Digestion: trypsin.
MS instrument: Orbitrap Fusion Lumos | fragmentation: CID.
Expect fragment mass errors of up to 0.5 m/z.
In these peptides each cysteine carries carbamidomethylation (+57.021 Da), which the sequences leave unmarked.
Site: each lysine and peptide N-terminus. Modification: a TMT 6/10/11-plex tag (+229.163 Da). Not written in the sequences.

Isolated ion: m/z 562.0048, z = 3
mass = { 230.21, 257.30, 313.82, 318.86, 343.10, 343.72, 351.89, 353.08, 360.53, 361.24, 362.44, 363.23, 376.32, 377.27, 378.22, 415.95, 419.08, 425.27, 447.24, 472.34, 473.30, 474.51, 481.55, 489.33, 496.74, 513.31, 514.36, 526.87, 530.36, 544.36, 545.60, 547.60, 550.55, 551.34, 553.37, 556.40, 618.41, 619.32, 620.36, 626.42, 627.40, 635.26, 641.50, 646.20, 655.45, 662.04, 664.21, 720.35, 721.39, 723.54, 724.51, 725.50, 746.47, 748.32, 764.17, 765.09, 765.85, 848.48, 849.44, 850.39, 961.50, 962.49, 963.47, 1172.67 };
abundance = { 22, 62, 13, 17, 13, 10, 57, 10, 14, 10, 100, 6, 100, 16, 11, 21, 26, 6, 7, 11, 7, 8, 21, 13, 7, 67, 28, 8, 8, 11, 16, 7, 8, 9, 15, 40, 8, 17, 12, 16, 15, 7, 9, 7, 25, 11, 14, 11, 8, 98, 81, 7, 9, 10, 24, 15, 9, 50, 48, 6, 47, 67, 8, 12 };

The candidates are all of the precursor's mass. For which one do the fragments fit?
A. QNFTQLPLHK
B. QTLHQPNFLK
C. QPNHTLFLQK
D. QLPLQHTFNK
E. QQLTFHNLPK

The answer is QNFTQLPLHK, option A. Ion types: b and y; matched: 14 for A, 6 for B, 4 for C, 4 for D and 4 for E.

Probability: 0.99
Peaks accounted for: 376.32 [y1], 513.31 [y2], 257.30 [y2^2+], 626.42 [y3], 313.82 [y3^2+], 723.54 [y4], 362.44 [y4^2+], 419.08 [y5^2+], 664.21 [y9^2+], 619.32 [b3], 720.35 [b4], 848.48 [b5], 961.50 [b6], 481.55 [b6^2+], 415.95 [b5-H2O^2+], 472.34 [b2 or b6-H2O^2+], 377.27 [y1 isotope], 514.36 [y2 isotope]